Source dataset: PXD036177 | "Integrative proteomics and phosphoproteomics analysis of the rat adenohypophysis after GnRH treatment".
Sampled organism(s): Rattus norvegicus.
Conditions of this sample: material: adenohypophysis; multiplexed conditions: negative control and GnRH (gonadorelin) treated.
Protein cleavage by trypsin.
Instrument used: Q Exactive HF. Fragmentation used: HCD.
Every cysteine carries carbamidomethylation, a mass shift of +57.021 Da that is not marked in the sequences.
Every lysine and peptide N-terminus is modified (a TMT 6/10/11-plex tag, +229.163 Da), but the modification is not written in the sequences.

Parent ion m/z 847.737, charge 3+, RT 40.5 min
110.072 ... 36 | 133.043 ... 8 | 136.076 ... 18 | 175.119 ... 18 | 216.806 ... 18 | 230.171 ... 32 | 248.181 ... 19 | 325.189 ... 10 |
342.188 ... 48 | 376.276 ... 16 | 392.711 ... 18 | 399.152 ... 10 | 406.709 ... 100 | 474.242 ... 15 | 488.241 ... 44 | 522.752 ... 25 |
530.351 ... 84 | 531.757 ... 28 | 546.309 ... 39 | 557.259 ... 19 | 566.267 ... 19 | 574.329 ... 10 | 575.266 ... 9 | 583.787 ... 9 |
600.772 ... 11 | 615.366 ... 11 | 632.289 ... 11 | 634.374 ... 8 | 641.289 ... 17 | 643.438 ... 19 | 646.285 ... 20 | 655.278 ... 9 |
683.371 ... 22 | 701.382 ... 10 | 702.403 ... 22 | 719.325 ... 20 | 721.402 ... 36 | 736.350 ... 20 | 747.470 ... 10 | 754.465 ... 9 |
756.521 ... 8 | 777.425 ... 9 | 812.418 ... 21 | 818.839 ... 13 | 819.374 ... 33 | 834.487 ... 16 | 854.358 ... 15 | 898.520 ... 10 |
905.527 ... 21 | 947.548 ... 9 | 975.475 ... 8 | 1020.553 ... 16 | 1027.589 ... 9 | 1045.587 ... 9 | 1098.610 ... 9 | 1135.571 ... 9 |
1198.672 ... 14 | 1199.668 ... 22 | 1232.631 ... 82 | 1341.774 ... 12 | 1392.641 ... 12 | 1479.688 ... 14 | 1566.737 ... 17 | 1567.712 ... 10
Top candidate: SGTAHEYSSCPDDAIFQSLAR
Probability: 0.99
Mods: only the fixed ones
Molecular formula: C105[13C]4H166N29[15N]O38S
Theoretical neutral mass: 2540.1805 Da
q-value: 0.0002
Source protein: Carboxypeptidase E (Cpe, P15087)
Taxon: Rattus norvegicus
Precursor neutral mass: 2540.189 Da
Order not fixed by the main ion series: S1-A4, Q17-A20
Annotated peaks:
110.072 ... 36 (H immonium) | 133.043 ... 8 (C(cam) immonium) | 136.076 ... 18 (Y immonium) | 175.119 ... 18 (y1) | 216.806 ... 18 (?) | 230.171 ... 32 (cleaved tag) | 248.181 ... 19 (?) | 325.189 ... 10 (?) |
342.188 ... 48 (b5++) | 376.276 ... 16 (?) | 392.711 ... 18 (?) | 399.152 ... 10 (int PDDA) | 406.709 ... 100 (b6++) | 474.242 ... 15 (?) | 488.241 ... 44 (b7++) | 522.752 ... 25 (b8-H2O++) |
530.351 ... 84 (?) | 531.757 ... 28 (b8++) | 546.309 ... 39 (b4) | 557.259 ... 19 (?) | 566.267 ... 19 (b9-H2O++) | 574.329 ... 10 (y5) | 575.266 ... 9 (b9++) | 583.787 ... 9 (?) |
600.772 ... 11 (?) | 615.366 ... 11 (?) | 632.289 ... 11 (?) | 634.374 ... 8 (?) | 641.289 ... 17 (?) | 643.438 ... 19 (?) | 646.285 ... 20 (b10-H2O++) | 655.278 ... 9 (b10++) |
683.371 ... 22 (b5) | 701.382 ... 10 (?) | 702.403 ... 22 (?) | 719.325 ... 20 (?) | 721.402 ... 36 (y6) | 736.350 ... 20 (?) | 747.470 ... 10 (?) | 754.465 ... 9 (?) |
756.521 ... 8 (?) | 777.425 ... 9 (?) | 812.418 ... 21 (b6) | 818.839 ... 13 (b13++) | 819.374 ... 33 (?) | 834.487 ... 16 (y7) | 854.358 ... 15 (b14++) | 898.520 ... 10 (?) |
905.527 ... 21 (y8) | 947.548 ... 9 (?) | 975.475 ... 8 (b7) | 1020.553 ... 16 (y9) | 1027.589 ... 9 (?) | 1045.587 ... 9 (?) | 1098.610 ... 9 (?) | 1135.571 ... 9 (y10) |
1198.672 ... 14 (?) | 1199.668 ... 22 (?) | 1232.631 ... 82 (y11) | 1341.774 ... 12 (?) | 1392.641 ... 12 (y12) | 1479.688 ... 14 (y13) | 1566.737 ... 17 (y14) | 1567.712 ... 10 (?)